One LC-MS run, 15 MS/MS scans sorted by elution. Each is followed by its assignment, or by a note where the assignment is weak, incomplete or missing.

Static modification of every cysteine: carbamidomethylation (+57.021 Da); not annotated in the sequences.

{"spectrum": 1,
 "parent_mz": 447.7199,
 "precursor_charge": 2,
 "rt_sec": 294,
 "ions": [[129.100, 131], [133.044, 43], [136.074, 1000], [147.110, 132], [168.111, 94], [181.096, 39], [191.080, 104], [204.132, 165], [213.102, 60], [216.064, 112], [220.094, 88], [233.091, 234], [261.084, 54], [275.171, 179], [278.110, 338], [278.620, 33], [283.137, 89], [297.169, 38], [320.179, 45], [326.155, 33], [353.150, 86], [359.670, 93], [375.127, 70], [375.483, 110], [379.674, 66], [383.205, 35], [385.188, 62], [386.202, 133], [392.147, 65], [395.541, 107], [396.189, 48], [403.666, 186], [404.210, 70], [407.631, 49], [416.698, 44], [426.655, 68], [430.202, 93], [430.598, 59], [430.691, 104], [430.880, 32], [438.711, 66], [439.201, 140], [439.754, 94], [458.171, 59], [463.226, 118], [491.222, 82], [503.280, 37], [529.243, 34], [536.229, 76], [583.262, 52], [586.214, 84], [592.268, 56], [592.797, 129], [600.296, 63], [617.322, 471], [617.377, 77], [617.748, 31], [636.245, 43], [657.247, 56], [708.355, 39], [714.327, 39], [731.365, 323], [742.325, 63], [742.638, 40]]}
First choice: YNNVEAGK
Chance of being right: 0.99
Runners-up: none found
Modifications: none | Theoretical neutral mass: 893.4243 Da | Order not shown by the fragments: none
Annotation: 136.074 -> imm Y, 617.322 -> y6, 278.110 -> b2, 731.365 -> y7, 275.171 -> y3, 204.132 -> y2, 439.201 -> parent-NH3(2+), 386.202 -> y4-H2O, 147.110 -> y1, 129.100 -> y1-H2O, 463.226 -> a4, 491.222 -> b4, 375.127 -> b3-NH3, 404.210 -> y4, 438.711 -> parent-H2O(2+), 392.147 -> b3, 600.296 -> y6-NH3, 261.084 -> b2-NH3, 714.327 -> y7-NH3, 503.280 -> y5

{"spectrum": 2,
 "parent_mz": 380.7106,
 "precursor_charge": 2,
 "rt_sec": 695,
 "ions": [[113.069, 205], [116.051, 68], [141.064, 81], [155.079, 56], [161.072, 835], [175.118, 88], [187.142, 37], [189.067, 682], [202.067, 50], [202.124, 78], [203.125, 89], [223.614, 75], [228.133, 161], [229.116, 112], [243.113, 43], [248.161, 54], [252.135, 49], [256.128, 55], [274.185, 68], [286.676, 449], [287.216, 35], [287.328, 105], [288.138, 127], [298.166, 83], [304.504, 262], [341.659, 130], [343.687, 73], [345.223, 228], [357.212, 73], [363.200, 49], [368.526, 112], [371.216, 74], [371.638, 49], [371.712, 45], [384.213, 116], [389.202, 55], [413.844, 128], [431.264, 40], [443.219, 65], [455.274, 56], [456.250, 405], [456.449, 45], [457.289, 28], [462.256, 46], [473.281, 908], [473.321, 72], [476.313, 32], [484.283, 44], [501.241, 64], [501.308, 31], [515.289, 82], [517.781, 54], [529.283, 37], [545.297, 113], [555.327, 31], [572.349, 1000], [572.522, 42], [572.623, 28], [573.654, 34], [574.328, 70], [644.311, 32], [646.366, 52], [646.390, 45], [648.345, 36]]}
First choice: GMVQAVR
Chance of being right: 0.99
Runners-up: none found
Modifications: none | Theoretical neutral mass: 759.4061 Da | Order not shown by the fragments: G1-M2
Annotation: 572.349 -> y5, 473.281 -> y4, 161.072 -> a2, 189.067 -> b2, 286.676 -> y5(2+), 456.250 -> y4-NH3, 345.223 -> y3, 228.133 -> VQ internal, 288.138 -> b3, 175.118 -> y1, 343.687 -> y6-NH3(2+), 274.185 -> y2, 455.274 -> y4-H2O, 555.327 -> y5-NH3

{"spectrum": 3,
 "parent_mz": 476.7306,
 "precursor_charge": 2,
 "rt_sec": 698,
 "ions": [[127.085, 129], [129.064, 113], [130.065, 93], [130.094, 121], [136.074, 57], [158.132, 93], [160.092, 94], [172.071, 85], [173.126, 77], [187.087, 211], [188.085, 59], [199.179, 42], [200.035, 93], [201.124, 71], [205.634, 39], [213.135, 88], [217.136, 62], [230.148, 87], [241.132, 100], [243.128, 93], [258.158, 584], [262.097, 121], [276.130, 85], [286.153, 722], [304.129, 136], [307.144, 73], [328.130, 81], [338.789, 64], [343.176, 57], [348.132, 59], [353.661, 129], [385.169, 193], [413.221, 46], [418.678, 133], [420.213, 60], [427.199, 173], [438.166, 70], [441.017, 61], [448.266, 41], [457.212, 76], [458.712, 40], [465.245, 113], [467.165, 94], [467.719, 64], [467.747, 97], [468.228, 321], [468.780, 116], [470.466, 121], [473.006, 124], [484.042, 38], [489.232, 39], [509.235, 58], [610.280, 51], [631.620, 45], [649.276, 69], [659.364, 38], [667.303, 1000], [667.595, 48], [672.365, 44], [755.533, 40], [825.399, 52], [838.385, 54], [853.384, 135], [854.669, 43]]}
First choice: VWGTTCTK
Chance of being right: 0.90
Runners-up: none found
Modifications: only the fixed ones | Theoretical neutral mass: 951.4484 Da | Order not shown by the fragments: T5-K8
Annotation: 667.303 -> y6, 286.153 -> b2, 258.158 -> a2, 427.199 -> y7(2+), 853.384 -> y7, 418.678 -> y7-NH3(2+), 230.148 -> y2-H2O, 467.719 -> parent-H2O(2+), 509.235 -> y4, 343.176 -> b3, 610.280 -> y5

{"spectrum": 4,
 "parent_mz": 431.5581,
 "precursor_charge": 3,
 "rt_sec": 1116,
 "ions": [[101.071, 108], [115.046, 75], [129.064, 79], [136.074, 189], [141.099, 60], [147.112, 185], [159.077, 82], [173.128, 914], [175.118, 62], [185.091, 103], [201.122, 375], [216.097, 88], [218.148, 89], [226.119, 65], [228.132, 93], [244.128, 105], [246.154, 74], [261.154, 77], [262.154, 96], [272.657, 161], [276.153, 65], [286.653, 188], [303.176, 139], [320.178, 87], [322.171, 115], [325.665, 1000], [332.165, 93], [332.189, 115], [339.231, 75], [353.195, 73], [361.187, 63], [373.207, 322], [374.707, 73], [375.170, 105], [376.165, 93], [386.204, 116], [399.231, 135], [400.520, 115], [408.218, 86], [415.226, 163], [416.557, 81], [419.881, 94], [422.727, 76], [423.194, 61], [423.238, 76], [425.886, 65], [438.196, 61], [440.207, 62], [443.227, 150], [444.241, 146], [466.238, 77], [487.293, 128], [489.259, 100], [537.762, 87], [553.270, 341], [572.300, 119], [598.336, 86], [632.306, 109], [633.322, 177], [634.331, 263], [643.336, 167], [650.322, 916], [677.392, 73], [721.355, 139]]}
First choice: SLGSVQAPSYGAR
Chance of being right: 0.90
Runners-up: none found
Modifications: none | Theoretical neutral mass: 1291.6521 Da | Order not shown by the fragments: S1-L2, G3-V5
Annotation: 325.665 -> y6(2+), 650.322 -> y6, 173.128 -> a2, 201.122 -> b2, 553.270 -> y5, 136.074 -> imm Y, 643.336 -> b7, 444.241 -> b5, 721.355 -> y7, 303.176 -> y3, 572.300 -> b6, 386.204 -> SVQA internal, 632.306 -> y6-H2O, 101.071 -> imm Q, 244.128 -> GSV internal, 185.091 -> PS internal, 537.762 -> y11-H2O(2+), 129.064 -> GA internal, 466.238 -> y4, 246.154 -> y2, 226.119 -> GSV-H2O internal, 361.187 -> y7(2+), 175.118 -> y1
Probable co-eluting peptide: GGIM(ox)LPEK/2 at m/z 430.73, with 147.112 -> y1, 228.132 -> b3, 276.153 -> y2, 373.207 -> y3, 375.170 -> b4, 633.322 -> y5

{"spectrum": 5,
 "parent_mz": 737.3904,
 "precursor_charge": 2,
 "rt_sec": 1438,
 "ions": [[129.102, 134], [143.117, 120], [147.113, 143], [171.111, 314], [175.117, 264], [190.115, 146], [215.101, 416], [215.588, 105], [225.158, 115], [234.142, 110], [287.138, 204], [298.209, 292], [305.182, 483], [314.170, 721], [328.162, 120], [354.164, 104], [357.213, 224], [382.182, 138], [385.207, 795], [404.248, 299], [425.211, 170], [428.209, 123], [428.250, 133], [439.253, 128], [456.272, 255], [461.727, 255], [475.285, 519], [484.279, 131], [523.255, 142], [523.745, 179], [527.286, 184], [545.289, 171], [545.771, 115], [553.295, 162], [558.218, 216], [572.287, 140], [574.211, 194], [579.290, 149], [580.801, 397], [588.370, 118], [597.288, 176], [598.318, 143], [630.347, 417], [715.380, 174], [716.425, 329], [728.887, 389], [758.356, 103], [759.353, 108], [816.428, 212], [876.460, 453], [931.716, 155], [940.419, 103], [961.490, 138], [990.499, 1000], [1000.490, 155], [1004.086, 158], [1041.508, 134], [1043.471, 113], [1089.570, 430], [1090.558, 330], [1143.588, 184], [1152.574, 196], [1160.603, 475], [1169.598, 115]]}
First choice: VDVAVNCAGIAVASK
Chance of being right: 0.99
Runners-up: none found
Modifications: only the fixed ones | Theoretical neutral mass: 1472.7657 Da | Order not shown by the fragments: V1-D2, A8-G9
Annotation: 990.499 -> y10, 385.207 -> b4, 314.170 -> b3, 475.285 -> y5, 305.182 -> y3, 1160.603 -> y12, 876.460 -> y9, 1089.570 -> y11, 630.347 -> y13(2+), 215.101 -> b2, 580.801 -> y12(2+), 728.887 -> parent-NH3(2+), 716.425 -> y8, 171.111 -> VA internal, 404.248 -> y4, 357.213 -> a4, 1152.574 -> b12-NH3, 1143.588 -> y12-NH3, 545.289 -> y11(2+), 598.318 -> b6, 147.113 -> y1, 572.287 -> y12-NH3(2+), 129.102 -> y1-H2O, 484.279 -> b5, 143.117 -> VA-CO internal, 588.370 -> y6, 1169.598 -> b12, 234.142 -> y2, 758.356 -> b7

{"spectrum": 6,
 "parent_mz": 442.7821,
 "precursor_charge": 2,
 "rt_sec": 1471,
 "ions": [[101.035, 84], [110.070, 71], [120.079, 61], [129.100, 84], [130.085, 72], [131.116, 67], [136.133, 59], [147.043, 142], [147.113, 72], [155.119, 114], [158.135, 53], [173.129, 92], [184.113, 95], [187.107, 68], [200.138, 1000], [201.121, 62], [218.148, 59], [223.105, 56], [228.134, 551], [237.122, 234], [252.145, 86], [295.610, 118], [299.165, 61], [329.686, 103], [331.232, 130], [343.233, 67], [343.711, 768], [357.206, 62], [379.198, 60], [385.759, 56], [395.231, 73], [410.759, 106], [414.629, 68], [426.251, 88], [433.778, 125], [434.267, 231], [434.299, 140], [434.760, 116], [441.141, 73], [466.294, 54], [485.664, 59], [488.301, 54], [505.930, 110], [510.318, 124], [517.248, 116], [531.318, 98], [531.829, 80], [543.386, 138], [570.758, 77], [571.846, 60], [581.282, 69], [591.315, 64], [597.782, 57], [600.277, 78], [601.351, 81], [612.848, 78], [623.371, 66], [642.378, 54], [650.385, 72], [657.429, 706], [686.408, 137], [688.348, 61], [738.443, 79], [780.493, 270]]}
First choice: NLNVILAK
Chance of being right: 0.99
Runners-up: none found
Modifications: none | Theoretical neutral mass: 883.5491 Da | Order not shown by the fragments: V4-I5
Annotation: 200.138 -> a2, 657.429 -> y6, 228.134 -> b2, 434.267 -> parent-NH3(2+), 543.386 -> y5, 331.232 -> y3, 433.778 -> parent-H2O(2+), 129.100 -> y1-H2O, 738.443 -> b7, 130.085 -> y1-NH3, 650.385 -> b6-NH3, 147.113 -> y1, 201.121 -> y2-NH3, 218.148 -> y2, 385.759 -> y7(2+)

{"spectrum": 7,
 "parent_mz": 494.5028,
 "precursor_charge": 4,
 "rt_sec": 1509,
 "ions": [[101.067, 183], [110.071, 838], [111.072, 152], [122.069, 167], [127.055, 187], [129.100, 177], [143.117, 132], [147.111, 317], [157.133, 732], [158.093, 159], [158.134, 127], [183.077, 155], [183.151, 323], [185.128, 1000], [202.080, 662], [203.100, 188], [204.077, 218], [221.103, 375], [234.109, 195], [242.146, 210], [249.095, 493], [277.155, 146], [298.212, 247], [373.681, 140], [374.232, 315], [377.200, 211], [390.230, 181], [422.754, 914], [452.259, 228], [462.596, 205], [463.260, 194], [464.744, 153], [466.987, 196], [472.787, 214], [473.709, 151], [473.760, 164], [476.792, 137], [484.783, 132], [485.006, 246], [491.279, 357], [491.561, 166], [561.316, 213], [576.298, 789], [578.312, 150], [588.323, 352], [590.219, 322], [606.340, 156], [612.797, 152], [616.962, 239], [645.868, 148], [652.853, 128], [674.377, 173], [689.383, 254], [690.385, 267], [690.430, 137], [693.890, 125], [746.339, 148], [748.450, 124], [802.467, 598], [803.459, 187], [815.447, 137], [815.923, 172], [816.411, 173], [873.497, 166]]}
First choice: (pyro)-QHPEDPIGHPIMHLSGVK
Chance of being right: 0.90
Runners-up: none found
Modifications: cyclisation to pyroglutamate on the N-terminus | Theoretical neutral mass: 1973.9782 Da | Order not shown by the fragments: Q1-H2, P3-D5, P6-I7, G8-H9, P10-H13, S15-V17
Annotation: 110.071 -> imm H, 576.298 -> y16(3+), 249.095 -> b2, 221.103 -> a2, 491.279 -> y9(2+), 588.323 -> y11(2+), 590.219 -> b5, 147.111 -> y1, 377.200 -> y7-H2O(2+), 462.596 -> y13(3+), 390.230 -> y4, 129.100 -> y1-H2O, 491.561 -> b13(3+)

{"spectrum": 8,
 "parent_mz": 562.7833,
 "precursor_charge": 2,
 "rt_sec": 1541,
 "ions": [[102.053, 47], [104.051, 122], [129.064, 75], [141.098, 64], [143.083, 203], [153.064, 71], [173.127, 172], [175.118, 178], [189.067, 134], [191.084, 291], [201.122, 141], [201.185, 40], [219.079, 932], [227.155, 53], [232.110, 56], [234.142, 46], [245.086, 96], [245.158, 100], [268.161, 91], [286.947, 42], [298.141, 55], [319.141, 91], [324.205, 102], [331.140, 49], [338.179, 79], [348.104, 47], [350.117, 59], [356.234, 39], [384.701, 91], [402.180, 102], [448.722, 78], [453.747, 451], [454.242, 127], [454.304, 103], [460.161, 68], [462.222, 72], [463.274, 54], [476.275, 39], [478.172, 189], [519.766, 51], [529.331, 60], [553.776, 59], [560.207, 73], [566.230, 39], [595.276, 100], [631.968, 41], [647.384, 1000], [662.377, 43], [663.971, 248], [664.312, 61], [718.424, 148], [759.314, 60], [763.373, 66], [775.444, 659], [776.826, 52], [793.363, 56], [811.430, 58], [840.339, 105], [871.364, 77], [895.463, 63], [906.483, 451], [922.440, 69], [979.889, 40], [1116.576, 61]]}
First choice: SMMGAPIVYR
Chance of being right: 0.99
Runners-up: none found
Modifications: none | Theoretical neutral mass: 1123.5518 Da | Order not shown by the fragments: S1-M2, P6-V8
Annotation: 647.384 -> y5, 219.079 -> b2, 775.444 -> y7, 906.483 -> y8, 453.747 -> y8(2+), 191.084 -> a2, 478.172 -> b5, 175.118 -> y1, 718.424 -> y6, 189.067 -> MG internal, 104.051 -> imm M, 338.179 -> y2, 129.064 -> GA internal, 460.161 -> b5-H2O, 350.117 -> b3, 553.776 -> parent-H2O(2+)

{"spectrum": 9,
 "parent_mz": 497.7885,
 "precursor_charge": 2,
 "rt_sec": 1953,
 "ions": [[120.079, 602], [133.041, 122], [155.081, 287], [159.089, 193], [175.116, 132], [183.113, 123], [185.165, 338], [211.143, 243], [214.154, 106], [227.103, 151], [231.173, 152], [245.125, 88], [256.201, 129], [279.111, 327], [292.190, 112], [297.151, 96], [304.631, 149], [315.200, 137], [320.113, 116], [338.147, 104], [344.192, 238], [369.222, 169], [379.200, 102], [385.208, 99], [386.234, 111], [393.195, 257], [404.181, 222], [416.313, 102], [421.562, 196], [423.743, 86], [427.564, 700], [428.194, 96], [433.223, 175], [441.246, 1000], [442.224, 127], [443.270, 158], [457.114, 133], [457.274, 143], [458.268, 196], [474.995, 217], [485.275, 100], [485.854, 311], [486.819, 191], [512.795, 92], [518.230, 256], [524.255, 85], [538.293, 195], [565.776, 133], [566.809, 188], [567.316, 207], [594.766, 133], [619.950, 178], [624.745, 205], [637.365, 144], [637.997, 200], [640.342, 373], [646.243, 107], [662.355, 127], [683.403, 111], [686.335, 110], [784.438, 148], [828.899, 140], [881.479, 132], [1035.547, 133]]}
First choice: IPFVYSLR
Chance of being right: 0.99
Runners-up: none found
Modifications: none | Theoretical neutral mass: 993.5648 Da | Order not shown by the fragments: Y5-L7
Annotation: 441.246 -> y7(2+), 120.079 -> imm F, 211.143 -> b2, 344.192 -> PFV internal, 538.293 -> y4, 784.438 -> y6, 637.365 -> y5, 457.274 -> b4, 881.479 -> y7, 175.116 -> y1

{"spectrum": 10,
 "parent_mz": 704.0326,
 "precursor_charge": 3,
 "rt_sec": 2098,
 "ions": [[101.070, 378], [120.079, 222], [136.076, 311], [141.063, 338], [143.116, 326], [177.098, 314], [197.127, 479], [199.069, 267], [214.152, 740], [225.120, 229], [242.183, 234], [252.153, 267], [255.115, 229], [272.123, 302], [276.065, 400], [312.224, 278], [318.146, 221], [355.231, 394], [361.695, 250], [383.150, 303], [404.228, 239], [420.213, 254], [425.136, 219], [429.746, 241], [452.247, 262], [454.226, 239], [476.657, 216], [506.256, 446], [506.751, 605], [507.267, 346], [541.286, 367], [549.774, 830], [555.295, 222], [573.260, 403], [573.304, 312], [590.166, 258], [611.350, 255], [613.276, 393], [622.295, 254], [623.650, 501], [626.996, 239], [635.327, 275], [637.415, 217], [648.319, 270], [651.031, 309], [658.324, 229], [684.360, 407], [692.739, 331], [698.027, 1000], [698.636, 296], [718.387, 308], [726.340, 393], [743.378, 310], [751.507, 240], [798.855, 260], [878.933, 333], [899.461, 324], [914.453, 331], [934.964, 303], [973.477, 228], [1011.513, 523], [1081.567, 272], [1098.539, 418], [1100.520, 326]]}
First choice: QLLCDLVGISPSSEHDVLK
Chance of being right: 0.90
Runners-up: none found
Modifications: only the fixed ones | Theoretical neutral mass: 2109.0776 Da | Order not shown by the fragments: Q1-L2, C4-L6, V7-G8, S12-E14, H15-K19
Annotation: 698.027 -> parent-H2O(3+), 549.774 -> y10(2+), 214.152 -> a2, 1011.513 -> y9, 623.650 -> y17(3+), 506.256 -> y9(2+), 1098.539 -> y10, 684.360 -> y13(2+), 355.231 -> b3, 726.340 -> b6-NH3, 101.070 -> a1, 914.453 -> y8, 899.461 -> b8, 743.378 -> b6, 934.964 -> y17(2+), 272.123 -> SPS internal, 1081.567 -> b10-H2O, 611.350 -> y5, 361.695 -> y6-H2O(2+), 225.120 -> b2-NH3, 973.477 -> b18-H2O(2+)

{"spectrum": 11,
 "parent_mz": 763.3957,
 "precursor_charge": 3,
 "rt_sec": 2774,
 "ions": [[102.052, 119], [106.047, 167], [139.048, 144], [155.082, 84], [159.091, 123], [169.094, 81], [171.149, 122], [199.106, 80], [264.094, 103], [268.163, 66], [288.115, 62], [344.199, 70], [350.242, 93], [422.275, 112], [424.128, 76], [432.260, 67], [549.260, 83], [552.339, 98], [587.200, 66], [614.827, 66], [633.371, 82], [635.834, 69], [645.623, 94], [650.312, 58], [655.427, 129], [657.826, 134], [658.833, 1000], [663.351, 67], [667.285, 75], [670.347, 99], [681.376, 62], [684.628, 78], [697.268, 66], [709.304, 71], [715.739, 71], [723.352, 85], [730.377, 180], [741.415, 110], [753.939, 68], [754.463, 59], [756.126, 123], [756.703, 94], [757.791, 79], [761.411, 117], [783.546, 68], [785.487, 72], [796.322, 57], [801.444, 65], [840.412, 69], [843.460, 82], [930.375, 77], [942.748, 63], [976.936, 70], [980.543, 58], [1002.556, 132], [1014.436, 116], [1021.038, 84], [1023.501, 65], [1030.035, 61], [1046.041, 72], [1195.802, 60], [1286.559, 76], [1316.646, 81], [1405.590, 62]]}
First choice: LLCETLLEPGCQLESLWVK
Chance of being right: 0.90
Runners-up: none found
Modifications: only the fixed ones | Theoretical neutral mass: 2287.1592 Da | Order not shown by the fragments: L1-L6, P9-C11, Q12-L13, E14-L16, W17-K19
Annotation: 658.833 -> y11(2+), 730.377 -> b6, 1002.556 -> y8, 159.091 -> imm W, 761.411 -> y6, 723.352 -> y12(2+), 843.460 -> b7, 1316.646 -> y11, 432.260 -> y3, 650.312 -> y11-NH3(2+)

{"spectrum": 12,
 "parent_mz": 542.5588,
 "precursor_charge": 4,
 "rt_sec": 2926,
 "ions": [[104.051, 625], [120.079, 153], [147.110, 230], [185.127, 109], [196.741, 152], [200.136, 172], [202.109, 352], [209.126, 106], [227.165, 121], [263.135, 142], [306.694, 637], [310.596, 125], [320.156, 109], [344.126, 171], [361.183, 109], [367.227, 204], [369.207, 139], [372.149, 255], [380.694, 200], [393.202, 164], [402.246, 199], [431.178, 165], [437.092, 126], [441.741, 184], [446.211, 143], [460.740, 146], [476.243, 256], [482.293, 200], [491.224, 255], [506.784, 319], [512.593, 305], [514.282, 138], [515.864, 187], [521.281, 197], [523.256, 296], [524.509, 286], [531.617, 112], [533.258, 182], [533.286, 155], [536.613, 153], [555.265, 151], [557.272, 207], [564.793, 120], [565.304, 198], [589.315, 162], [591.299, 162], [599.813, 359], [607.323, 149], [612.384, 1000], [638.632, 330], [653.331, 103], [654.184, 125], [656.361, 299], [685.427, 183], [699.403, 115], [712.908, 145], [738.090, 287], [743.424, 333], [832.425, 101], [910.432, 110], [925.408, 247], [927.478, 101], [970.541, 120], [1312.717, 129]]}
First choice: FVHFIDAPSLALIMPIVQR
Chance of being right: 0.90
Runners-up: none found
Modifications: none | Theoretical neutral mass: 2166.2024 Da | Order not shown by the fragments: F1-P8, S9-A11, P15-I16, V17-R19
Annotation: 612.384 -> y5, 306.694 -> y5(2+), 104.051 -> imm M, 599.813 -> b11(2+), 743.424 -> y6, 656.361 -> b12(2+), 402.246 -> y3, 120.079 -> imm F, 712.908 -> b13(2+), 927.478 -> b8

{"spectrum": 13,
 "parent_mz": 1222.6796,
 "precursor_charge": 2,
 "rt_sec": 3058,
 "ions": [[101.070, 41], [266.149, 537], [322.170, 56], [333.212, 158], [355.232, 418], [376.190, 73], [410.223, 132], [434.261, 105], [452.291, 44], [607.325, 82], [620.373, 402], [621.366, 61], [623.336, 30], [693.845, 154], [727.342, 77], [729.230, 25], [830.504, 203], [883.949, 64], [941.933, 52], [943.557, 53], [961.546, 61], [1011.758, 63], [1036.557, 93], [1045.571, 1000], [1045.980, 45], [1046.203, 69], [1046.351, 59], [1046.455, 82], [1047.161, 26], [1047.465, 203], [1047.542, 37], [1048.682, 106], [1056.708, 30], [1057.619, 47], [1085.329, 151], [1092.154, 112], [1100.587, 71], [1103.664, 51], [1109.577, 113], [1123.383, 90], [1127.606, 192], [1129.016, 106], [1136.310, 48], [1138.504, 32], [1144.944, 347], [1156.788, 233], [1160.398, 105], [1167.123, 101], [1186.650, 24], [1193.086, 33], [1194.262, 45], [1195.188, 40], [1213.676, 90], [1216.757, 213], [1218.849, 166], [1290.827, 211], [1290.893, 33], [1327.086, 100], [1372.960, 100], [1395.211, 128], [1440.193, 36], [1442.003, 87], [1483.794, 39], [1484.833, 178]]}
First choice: LLQPPAPIMPLDTNWPLLTVSK
Chance of being right: 0.90
Runners-up: none found
Modifications: none | Theoretical neutral mass: 2443.3549 Da | Order not shown by the fragments: L1-Q3, P5-A6, P7-I8, P10-T13, W15-L18, V20-K22
Annotation: 1045.571 -> y19(2+), 266.149 -> PPA internal, 355.232 -> b3, 620.373 -> b6, 830.504 -> b8, 333.212 -> y3, 434.261 -> y4, 1036.557 -> y19-H2O(2+), 1213.676 -> parent-H2O(2+), 607.325 -> PPAPIM internal, 727.342 -> PLDTNW internal, 1100.587 -> y20-H2O(2+), 961.546 -> b9, 943.557 -> y8, 1057.619 -> y9, 452.291 -> b4, 101.070 -> imm Q, 1483.794 -> y13

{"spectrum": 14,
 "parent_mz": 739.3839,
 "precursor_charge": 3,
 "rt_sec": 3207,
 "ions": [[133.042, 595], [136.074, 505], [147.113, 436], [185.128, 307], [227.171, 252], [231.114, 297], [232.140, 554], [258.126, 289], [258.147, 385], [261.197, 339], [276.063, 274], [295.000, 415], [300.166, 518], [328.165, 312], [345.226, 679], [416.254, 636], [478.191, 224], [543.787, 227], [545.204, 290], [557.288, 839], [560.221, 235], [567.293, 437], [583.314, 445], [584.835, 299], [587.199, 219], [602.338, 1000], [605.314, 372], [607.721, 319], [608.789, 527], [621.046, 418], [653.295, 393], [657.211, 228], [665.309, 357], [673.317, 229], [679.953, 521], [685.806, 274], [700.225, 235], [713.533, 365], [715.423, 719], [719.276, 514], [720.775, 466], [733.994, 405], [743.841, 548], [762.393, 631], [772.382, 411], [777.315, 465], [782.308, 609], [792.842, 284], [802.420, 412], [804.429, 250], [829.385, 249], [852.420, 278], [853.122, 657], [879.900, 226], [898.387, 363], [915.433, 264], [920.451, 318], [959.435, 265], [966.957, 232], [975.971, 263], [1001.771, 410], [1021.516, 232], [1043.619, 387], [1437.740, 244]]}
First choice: LPVM(ox)TMIPDVDCLLWAIGR
Chance of being right: 0.50
Runners-up: LPVMTM(ox)IPDVDCLLWAIGR (0.40)
These differ only in where the modification sits.
Annotation, taking the likeliest candidate: 602.338 -> y5, 715.423 -> y6, 345.226 -> y3, 416.254 -> y4, 133.042 -> imm C(cam), 232.140 -> y2, 802.420 -> b7

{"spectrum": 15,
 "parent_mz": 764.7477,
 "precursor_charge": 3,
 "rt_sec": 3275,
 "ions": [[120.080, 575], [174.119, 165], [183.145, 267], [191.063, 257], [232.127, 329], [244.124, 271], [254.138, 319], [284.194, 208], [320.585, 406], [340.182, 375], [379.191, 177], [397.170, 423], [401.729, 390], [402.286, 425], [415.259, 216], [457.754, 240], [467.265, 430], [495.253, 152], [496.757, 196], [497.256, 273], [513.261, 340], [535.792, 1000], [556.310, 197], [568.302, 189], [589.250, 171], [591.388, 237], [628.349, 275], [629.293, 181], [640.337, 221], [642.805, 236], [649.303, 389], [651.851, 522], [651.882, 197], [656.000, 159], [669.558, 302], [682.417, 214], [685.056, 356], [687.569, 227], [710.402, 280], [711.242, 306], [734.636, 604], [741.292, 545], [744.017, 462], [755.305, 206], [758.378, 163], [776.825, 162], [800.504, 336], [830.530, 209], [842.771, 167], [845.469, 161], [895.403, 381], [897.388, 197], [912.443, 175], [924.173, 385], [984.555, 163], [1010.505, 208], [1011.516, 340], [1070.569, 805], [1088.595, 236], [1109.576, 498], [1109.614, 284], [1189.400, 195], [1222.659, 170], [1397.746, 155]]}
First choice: QLDGVPATIDVLPEIVEAVEGK
Chance of being right: 0.60
Runners-up: none found
Annotation: 535.792 -> y10(2+), 1070.569 -> y10, 1109.576 -> b11, 397.170 -> b4-NH3, 513.261 -> b5, 1010.505 -> b10, 1222.659 -> b12, 1397.746 -> y13, 495.253 -> b5-H2O

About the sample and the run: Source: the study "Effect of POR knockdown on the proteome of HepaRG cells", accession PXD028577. The sample comes from Homo sapiens. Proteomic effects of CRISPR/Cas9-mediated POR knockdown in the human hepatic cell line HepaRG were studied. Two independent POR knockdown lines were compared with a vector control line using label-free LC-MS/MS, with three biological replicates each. Conditions of this sample: strain: HepaRG; material: differentiated HepaRG cells. The enzyme used for digestion was trypsin. Instrument | 6550 iFunnel Q-TOF LC/MS.